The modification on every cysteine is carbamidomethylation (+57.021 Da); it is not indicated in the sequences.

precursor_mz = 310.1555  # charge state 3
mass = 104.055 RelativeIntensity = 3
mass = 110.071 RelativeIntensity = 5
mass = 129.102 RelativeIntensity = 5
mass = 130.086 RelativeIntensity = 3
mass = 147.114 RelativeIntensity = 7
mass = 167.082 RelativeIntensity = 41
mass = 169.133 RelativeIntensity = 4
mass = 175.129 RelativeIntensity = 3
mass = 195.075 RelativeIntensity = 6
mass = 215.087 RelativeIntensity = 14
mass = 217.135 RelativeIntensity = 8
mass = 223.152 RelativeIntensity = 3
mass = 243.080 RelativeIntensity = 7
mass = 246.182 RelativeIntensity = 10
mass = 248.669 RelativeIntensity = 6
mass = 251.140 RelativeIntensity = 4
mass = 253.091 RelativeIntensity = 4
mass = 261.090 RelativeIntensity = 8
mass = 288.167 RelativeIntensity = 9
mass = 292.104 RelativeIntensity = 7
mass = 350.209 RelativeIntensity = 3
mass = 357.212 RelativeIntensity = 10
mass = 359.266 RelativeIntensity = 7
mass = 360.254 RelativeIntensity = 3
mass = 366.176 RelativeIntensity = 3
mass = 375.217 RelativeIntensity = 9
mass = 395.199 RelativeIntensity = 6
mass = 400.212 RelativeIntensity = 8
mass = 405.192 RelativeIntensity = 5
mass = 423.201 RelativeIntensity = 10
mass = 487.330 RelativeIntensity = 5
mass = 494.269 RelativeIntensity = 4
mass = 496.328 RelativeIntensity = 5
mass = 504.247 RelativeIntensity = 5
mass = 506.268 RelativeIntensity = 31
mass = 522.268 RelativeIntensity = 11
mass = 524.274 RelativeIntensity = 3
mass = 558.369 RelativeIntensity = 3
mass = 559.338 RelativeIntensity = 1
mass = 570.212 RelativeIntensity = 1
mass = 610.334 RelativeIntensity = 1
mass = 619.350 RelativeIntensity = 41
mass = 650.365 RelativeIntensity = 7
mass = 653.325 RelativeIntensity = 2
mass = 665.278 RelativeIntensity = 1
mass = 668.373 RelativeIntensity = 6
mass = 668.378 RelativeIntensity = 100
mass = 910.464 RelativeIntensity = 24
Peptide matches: {"EMGDHLVK": "99%"}
Molecular formula: C39H65N11O13S
Precursor mass error: -4.0 ppm
Matched intensity: 19%
Bonds covered: 6 of 7
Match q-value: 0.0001
Neutral mass: 927.445 Da
Assignments:
| m/z | ion |
|---|---|
| 147.114 | y1 |
| 246.182 | y2 |
| 359.266 | y3 |
| 496.328 | y4 |
| 248.669 | y4^2 |
| 668.373 | y6 |
| 400.212 | y7^2 |
| 261.090 | b2 |
| 570.212 | b5 |
| 129.102 | y1-18 |
| 130.086 | y1-17 |
| 650.365 | y6-18 |
| 243.080 | b2-18 |
| 665.278 | b6-18 |
| 104.055 | imm(M) |
| 110.071 | imm(H) |

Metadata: Proteins were subjected to digestion with trypsin.